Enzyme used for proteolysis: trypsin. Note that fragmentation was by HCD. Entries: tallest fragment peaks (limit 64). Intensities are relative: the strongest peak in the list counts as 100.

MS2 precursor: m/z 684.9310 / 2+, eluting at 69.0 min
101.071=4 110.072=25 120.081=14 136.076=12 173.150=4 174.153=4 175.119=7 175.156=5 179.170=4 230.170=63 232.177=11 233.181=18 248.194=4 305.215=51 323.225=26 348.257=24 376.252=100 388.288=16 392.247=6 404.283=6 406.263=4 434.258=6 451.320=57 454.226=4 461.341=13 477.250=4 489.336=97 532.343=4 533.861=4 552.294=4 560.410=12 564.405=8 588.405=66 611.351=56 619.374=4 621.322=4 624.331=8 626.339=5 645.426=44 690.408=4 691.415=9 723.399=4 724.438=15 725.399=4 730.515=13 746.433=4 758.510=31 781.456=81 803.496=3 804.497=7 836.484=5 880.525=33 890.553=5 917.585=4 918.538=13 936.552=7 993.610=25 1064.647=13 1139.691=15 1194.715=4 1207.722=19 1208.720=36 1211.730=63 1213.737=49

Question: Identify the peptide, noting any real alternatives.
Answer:
#1 [TMTpro]-ALVGLC[Carbamidomethyl]K[TMTpro] - 0.99

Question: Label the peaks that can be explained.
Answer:
- b1+, 376.252
- b2+, 489.336
- y4+, 781.456
- b3+, 588.405
- y1+, 451.320
- y2+, 611.351
- whole tag, 305.215
- b4+, 645.426
- y5+, 880.525
- b5+, 758.510
- y6+, 993.610
- a1+, 348.257
- y3+, 724.438
- a2+, 461.341
- b6+, 918.538
- a5+, 730.515
- a3+, 560.410

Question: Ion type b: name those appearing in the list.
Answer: b1, b2, b3, b4, b5 and b6.

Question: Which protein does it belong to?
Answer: Protein unc-45 homolog A (UNC45A, Q9H3U1, Homo sapiens), residues 498 to 504.

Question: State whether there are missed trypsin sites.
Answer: No missed cleavages.

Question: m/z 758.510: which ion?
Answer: What appears at m/z 758.510 is b5+, namely the first 5 residues (ALVGL), charge 1+.